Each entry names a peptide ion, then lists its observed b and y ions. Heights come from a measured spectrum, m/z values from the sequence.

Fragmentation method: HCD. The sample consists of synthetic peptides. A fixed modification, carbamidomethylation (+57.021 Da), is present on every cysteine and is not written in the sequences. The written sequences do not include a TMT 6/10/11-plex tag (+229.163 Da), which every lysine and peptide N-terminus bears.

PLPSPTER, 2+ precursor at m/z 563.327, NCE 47
(175.119 | 100) (y1)
(304.162 | 8) (y2)
(327.223 | 8) (b1)
(405.209 | 2) (y3)
(440.307 | 65) (b2)
(502.262 | 15) (y4)
(537.360 | 3) (b3)
(589.294 | 3) (y5)
(624.392 | 27) (b4)
(686.347 | 24) (y6)
(799.431 | 4) (y7)
(822.492 | 2) (b6)

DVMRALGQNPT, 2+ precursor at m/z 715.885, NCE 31
(217.118 | 65) (y2)
(331.161 | 12) (y3)
(345.197 | 24) (b1)
(401.726 | 3) (b5^2)
(444.266 | 8) (b2)
(458.268 | 7) (b6^2)
(486.779 | 4) (b7^2)
(516.241 | 2) (y5)
(550.808 | 18) (b8^2)
(575.306 | 3) (b3)
(607.829 | 100) (b9^2)
(629.325 | 2) (y6)
(656.356 | 32) (b10^2)
(731.407 | 6) (b4)
(802.444 | 3) (b5)
(856.464 | 3) (y8)
(915.528 | 4) (b6)
(972.550 | 4) (b7)
(987.504 | 6) (y9)
(1086.572 | 16) (y10)
(1100.608 | 10) (b8)
(1214.651 | 23) (b9)

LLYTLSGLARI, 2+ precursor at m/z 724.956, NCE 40
(288.203 | 5) (y2)
(343.254 | 100) (b1)
(359.240 | 5) (y3)
(456.338 | 57) (b2)
(529.346 | 5) (y5)
(616.378 | 16) (y6)
(619.402 | 33) (b3)
(659.408 | 10) (b10^2)
(720.449 | 48) (b4)
(729.462 | 11) (y7)
(830.509 | 19) (y8)
(833.533 | 17) (b5)
(920.565 | 13) (b6)
(977.587 | 34) (b7)
(993.573 | 50) (y9)
(1090.671 | 11) (b8)
(1106.657 | 41) (y10)

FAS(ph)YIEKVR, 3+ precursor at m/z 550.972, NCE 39
(175.119 | 100) (y1)
(274.187 | 8) (y2)
(316.226 | 57) (y3^2)
(377.239 | 29) (b1)
(380.748 | 19) (y4^2)
(437.290 | 12) (y5^2)
(448.276 | 21) (b2)
(518.821 | 36) (y6^2)
(631.445 | 4) (y3)
(760.488 | 8) (y4)
(873.572 | 4) (y5)

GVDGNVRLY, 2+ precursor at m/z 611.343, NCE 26
(182.081 | 2) (y1)
(287.192 | 4) (b1)
(295.165 | 6) (y2)
(386.260 | 6) (b2)
(451.266 | 3) (y3)
(464.264 | 51) (b7^2)
(501.287 | 81) (b3)
(520.806 | 27) (b8^2)
(558.308 | 3) (b4)
(672.351 | 17) (b5)
(721.399 | 100) (y6)
(771.420 | 12) (b6)
(836.426 | 10) (y7)
(935.495 | 5) (y8)

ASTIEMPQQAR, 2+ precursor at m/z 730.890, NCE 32
(175.119 | 49) (y1)
(246.156 | 7) (y2)
(301.207 | 54) (b1)
(374.215 | 5) (y3)
(388.239 | 25) (b2)
(489.287 | 36) (b3)
(599.326 | 38) (y5)
(602.371 | 32) (b4)
(730.366 | 59) (y6)
(859.409 | 31) (y7)
(862.454 | 100) (b6)
(959.507 | 2) (b7)
(972.493 | 21) (y8)
(1073.541 | 21) (y9)
(1087.566 | 16) (b8)
(1160.573 | 53) (y10)
(1215.624 | 9) (b9)
(1286.661 | 17) (b10)

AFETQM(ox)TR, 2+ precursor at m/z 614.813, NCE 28
(175.119 | 60) (y1)
(276.167 | 19) (y2)
(301.207 | 79) (b1)
(448.276 | 23) (b2)
(551.261 | 12) (y4)
(577.318 | 100) (b3)
(652.308 | 64) (y5)
(678.366 | 22) (b4)
(806.425 | 69) (b5)
(928.419 | 64) (y7)
(953.460 | 33) (b6)
(1054.508 | 24) (b7)

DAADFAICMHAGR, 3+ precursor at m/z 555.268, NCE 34
(175.119 | 6) (y1)
(220.622 | 15) (y4^2)
(232.140 | 8) (y2)
(286.142 | 4) (y5^2)
(303.178 | 21) (y3)
(366.157 | 18) (y6^2)
(416.234 | 7) (b2)
(422.699 | 11) (y7^2)
(440.236 | 47) (y4)
(487.271 | 8) (b3)
(531.752 | 4) (y9^2)
(571.277 | 55) (y5)
(602.298 | 99) (b4)
(731.308 | 100) (y6)
(749.367 | 72) (b5)
(820.404 | 97) (b6)
(844.392 | 19) (y7)
(915.429 | 9) (y8)
(933.488 | 22) (b7)
(1093.519 | 5) (b8)

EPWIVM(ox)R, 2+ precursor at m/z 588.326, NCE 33
(175.119 | 39) (y1)
(322.154 | 1) (y2)
(359.213 | 100) (b1)
(409.223 | 3) (y6^2)
(421.223 | 2) (y3)
(456.266 | 2) (b2)
(534.307 | 3) (y4)
(642.345 | 19) (b3)
(755.429 | 30) (b4)
(817.439 | 23) (y6)
(854.497 | 19) (b5)
(1001.533 | 2) (b6)

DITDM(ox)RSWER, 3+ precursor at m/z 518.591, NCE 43
(175.119 | 79) (y1)
(304.162 | 10) (y2)
(345.197 | 69) (b1)
(367.191 | 15) (y5^2)
(440.708 | 13) (y6^2)
(458.281 | 36) (b2)
(490.241 | 21) (y3)
(559.329 | 21) (b3)
(577.273 | 54) (y4)
(674.356 | 100) (b4)

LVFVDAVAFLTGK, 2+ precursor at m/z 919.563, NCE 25
(343.254 | 60) (b1)
(376.276 | 19) (y1)
(433.297 | 42) (y2)
(442.323 | 84) (b2)
(534.345 | 51) (y3)
(589.391 | 47) (b3)
(647.429 | 36) (y4)
(688.460 | 54) (b4)
(794.497 | 49) (y5)
(803.486 | 100) (b5)
(865.534 | 76) (y6)
(874.524 | 43) (b6)
(964.603 | 29) (y7)
(973.592 | 72) (b7)
(1035.640 | 83) (y8)
(1044.629 | 45) (b8)
(1150.667 | 53) (y9)
(1191.698 | 27) (b9)
(1249.735 | 28) (y10)
(1304.782 | 23) (b10)
(1396.804 | 53) (y11)
(1405.829 | 13) (b11)
(1462.851 | 3) (b12)
(1495.872 | 33) (y12)

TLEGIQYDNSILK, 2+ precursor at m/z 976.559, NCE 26
(331.218 | 39) (b1)
(376.276 | 100) (y1)
(444.302 | 40) (b2)
(489.360 | 63) (y2)
(573.345 | 92) (b3)
(602.444 | 16) (y3)
(630.366 | 27) (b4)
(689.476 | 19) (y4)
(743.450 | 66) (b5)
(803.519 | 91) (y5)
(811.454 | 5) (y12^2)
(871.509 | 48) (b6)
(918.546 | 31) (y6)
(1034.572 | 20) (b7)
(1081.609 | 35) (y7)
(1149.599 | 61) (b8)
(1209.668 | 41) (y8)
(1263.642 | 8) (b9)
(1322.752 | 8) (y9)
(1350.674 | 10) (b10)
(1379.773 | 43) (y10)
(1463.758 | 19) (b11)
(1508.816 | 15) (y11)
(1576.842 | 23) (b12)
(1621.900 | 11) (y12)

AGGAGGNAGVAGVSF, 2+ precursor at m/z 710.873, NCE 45
(166.086 | 30) (y1)
(253.118 | 23) (y2)
(301.207 | 13) (b1)
(358.229 | 9) (b2)
(415.250 | 15) (b3)
(486.287 | 39) (b4)
(543.309 | 26) (b5)
(600.330 | 34) (b6)
(714.373 | 73) (b7)
(785.410 | 30) (b8)
(842.432 | 100) (b9)
(941.500 | 8) (b10)
(1012.537 | 2) (b11)
(1069.559 | 3) (b12)